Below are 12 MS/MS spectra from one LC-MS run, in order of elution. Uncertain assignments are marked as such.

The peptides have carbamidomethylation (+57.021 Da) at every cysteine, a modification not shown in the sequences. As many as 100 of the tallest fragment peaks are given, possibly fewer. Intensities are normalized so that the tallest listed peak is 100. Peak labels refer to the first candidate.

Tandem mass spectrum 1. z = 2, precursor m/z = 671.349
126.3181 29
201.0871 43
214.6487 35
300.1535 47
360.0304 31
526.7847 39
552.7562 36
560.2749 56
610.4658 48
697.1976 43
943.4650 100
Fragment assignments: 943.4650 is y7 | 201.0871 is b2 | 300.1535 is b3
Candidate: AEVVFQHEVQR (0.90)
Elemental formula: C59H92N18O18; Explained intensity: 38%; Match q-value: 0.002

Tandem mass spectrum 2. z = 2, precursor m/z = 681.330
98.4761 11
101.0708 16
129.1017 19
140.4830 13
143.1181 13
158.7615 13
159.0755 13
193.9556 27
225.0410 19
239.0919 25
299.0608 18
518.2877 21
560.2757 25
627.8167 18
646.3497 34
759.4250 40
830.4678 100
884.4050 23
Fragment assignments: 518.2877 is y4 | 646.3497 is y5 | 759.4250 is y6 | 830.4678 is y7 | 159.0755 is b2 | 101.0708 is imm Q
Candidate: ASDEEALQETIR (0.90)
Elemental formula: C55H92N16O24; Explained intensity: 50%; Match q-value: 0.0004

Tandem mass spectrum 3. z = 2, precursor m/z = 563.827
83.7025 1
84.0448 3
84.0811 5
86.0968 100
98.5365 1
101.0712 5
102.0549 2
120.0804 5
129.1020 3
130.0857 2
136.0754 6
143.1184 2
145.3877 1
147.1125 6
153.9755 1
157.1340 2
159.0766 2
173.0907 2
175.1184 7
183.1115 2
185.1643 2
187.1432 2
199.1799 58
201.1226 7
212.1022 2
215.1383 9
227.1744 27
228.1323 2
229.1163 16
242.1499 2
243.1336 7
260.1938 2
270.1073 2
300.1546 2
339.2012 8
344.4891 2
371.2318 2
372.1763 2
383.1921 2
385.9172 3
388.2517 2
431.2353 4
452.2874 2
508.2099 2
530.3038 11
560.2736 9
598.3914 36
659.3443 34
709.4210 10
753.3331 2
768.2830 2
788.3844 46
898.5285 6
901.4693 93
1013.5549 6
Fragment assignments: 147.1125 is y1 | 260.1938 is y2 | 388.2517 is y3 | 598.3914 is y5 | 898.5285 is y8 | 1013.5549 is y9 | 229.1163 is b2 | 300.1546 is b3 | 129.1020 is y1-H2O | 130.0857 is y1-NH3 | 371.2318 is y3-NH3 | 709.4210 is y6-NH3 | 383.1921 is b4-H2O | 201.1226 is a2 | 339.2012 is internal QPI | 84.0448 is imm Q-NH3 | 84.0811 is imm K-NH3 | 86.0968 is imm L/I | 101.0712 is imm Q
Candidate: IDATQPIQIK (0.99)
Elemental formula: C50H87N13O16; Explained intensity: 38%; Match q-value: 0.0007

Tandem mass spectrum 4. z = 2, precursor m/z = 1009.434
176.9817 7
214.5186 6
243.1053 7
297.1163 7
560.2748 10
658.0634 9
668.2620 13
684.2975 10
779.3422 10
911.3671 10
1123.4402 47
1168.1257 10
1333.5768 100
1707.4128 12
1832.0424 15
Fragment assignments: 911.3671 is y7 | 1123.4402 is y9 | 1333.5768 is y11 | 243.1053 is b2 | 779.3422 is y13-H2O++ | 297.1163 is b3-NH3 | 668.2620 is b6-NH3
Candidate: QNAENQPLPDEEDDEFK (0.90)
Elemental formula: C84H124N22O36; Explained intensity: 71%; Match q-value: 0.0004

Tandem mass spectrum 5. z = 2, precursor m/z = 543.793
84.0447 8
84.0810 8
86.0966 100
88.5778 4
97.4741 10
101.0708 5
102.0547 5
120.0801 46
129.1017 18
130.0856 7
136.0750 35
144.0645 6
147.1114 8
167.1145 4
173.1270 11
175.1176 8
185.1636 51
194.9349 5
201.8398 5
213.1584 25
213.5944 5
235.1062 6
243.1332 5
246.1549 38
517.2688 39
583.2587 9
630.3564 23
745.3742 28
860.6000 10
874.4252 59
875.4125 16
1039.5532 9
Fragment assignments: 175.1176 is y1 | 246.1549 is y2 | 517.2688 is y5 | 630.3564 is y6 | 745.3742 is y7 | 874.4252 is y8 | 213.1584 is b2 | 185.1636 is a2 | 243.1332 is internal LE | 84.0447 is imm E-H2O | 86.0966 is imm L/I | 102.0547 is imm E
Candidate: VLEDLGVDAR (0.99)
Elemental formula: C46H79N13O17; Explained intensity: 63%; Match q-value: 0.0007

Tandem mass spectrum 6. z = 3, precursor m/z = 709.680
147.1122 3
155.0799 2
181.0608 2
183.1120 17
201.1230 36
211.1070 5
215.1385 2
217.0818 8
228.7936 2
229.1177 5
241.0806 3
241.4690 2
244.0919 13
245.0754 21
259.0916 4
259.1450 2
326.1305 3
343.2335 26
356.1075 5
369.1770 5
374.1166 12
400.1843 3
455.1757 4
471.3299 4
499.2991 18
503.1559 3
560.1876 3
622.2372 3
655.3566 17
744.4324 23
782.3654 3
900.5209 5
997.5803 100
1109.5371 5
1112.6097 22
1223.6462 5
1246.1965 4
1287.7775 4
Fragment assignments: 147.1122 is y1 | 343.2335 is y3 | 471.3299 is y4 | 744.4324 is y6 | 900.5209 is y8 | 997.5803 is y9 | 499.2991 is y9++ | 1112.6097 is y10 | 229.1177 is b2 | 1223.6462 is y11-NH3 | 211.1070 is b2-H2O | 326.1305 is b3-H2O | 455.1757 is b4-H2O | 201.1230 is a2 | 155.0799 is internal PG | 217.0818 is internal DE-CO | 241.0806 is internal EE-H2O | 244.0919 is internal QD | 245.0754 is internal DE | 259.0916 is internal EE | 356.1075 is internal DEE-H2O | 369.1770 is internal DPGV | 374.1166 is internal DEE | 400.1843 is internal GVQD | 655.3566 is internal PGVSWK
Candidate: EVDEEEGVQDPGVSWKPVK (0.90)
Elemental formula: C93H143N23O34; Explained intensity: 86%; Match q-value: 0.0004

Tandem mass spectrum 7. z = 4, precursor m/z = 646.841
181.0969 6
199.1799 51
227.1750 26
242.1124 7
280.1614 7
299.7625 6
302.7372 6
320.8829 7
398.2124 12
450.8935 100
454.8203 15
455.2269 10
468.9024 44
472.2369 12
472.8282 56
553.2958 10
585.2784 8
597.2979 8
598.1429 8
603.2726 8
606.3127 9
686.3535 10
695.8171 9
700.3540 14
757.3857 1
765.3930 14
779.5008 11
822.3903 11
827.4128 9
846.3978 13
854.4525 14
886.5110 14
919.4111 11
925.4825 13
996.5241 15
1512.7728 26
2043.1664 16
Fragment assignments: 398.2124 is y3 | 854.4525 is y7 | 925.4825 is y8 | 996.5241 is y9 | 606.3127 is y11++ | 700.3540 is y13++ | 1512.7728 is y14 | 227.1750 is b2 | 597.2979 is y11-H2O++ | 199.1799 is a2 | 472.2369 is internal PTVSS
Candidate: LLPTVSSVQM[Oxidation]ISTSQAAQQSINHK (0.90)
Elemental formula: C109H186N32O38S; Explained intensity: 33%; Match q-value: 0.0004

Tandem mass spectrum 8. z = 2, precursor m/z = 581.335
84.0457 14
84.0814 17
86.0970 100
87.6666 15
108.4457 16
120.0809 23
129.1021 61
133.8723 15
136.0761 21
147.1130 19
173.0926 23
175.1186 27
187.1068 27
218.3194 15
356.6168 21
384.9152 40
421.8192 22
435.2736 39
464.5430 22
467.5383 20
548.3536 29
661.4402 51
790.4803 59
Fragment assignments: 175.1186 is y1 | 435.2736 is y3 | 548.3536 is y4 | 661.4402 is y5 | 790.4803 is y6 | 187.1068 is b2 | 84.0457 is imm E-H2O | 86.0970 is imm L/I | 120.0809 is imm F
Candidate: VSGQELLIFR (0.99)
Elemental formula: C53H88N14O15; Explained intensity: 53%; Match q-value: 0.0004

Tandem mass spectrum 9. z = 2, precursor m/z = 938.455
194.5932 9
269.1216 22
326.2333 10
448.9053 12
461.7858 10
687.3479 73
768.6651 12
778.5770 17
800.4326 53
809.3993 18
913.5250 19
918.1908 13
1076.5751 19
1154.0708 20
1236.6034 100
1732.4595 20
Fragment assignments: 687.3479 is y7 | 800.4326 is y8 | 913.5250 is y9 | 1076.5751 is y10 | 1236.6034 is y11 | 809.3993 is y15++ | 269.1216 is internal PGN
Candidate: EEPGNICYIIGGNNIGR (0.45); alternatively EEPGNLCYIIGGNNIGR (0.45)
The I/L forms fit the peaks equally well.

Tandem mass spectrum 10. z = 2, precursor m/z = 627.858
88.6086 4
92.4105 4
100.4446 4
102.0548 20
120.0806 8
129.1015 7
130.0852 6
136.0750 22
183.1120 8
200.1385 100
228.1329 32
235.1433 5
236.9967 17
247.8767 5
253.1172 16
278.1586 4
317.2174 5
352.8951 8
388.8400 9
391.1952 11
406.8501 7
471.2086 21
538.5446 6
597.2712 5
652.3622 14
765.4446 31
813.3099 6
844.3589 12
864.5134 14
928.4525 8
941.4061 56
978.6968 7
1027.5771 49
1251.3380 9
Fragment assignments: 317.2174 is y3 | 652.3622 is y6 | 765.4446 is y7 | 864.5134 is y8 | 1027.5771 is y9 | 228.1329 is b2 | 391.1952 is b3 | 129.1015 is y1-H2O | 130.0852 is y1-NH3 | 200.1385 is a2 | 120.0806 is imm F | 136.0750 is imm Y
Candidate: NIYVISTFGIK (0.99)
Elemental formula: C60H95N13O16; Explained intensity: 55%; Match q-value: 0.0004

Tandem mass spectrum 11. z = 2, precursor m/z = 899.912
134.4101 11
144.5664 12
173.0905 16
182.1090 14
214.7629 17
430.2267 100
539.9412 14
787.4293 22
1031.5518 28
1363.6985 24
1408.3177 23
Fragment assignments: 430.2267 is y4 | 787.4293 is y7 | 1031.5518 is y9 | 173.0905 is b2
Candidate: TADDYSDPFPLFPGEK (0.90)
Elemental formula: C83H115N17O28; Explained intensity: 59%; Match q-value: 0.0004

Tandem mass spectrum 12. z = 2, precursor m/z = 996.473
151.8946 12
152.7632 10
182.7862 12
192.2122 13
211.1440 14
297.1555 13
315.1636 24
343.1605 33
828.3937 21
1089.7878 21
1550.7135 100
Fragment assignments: 828.3937 is y6 | 1550.7135 is y12 | 343.1605 is b4 | 315.1636 is a4 | 211.1440 is internal PI
Candidate: ADGVVPISDFYQYDQFK (0.60); alternatively other (0.40)

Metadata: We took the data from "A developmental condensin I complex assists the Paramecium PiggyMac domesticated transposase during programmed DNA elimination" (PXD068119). Sample source (organism): Paramecium tetraurelia. Proximity-labelled proteins separated in gel; plugs destained, reduced (DTT), alkylated (IAA), trypsin digested, ZipTip desalted; nano-LC C18 98-min gradient on Q Exactive Plus, positive mode, Top20 HCD DDA. Proteolytic enzyme: trypsin.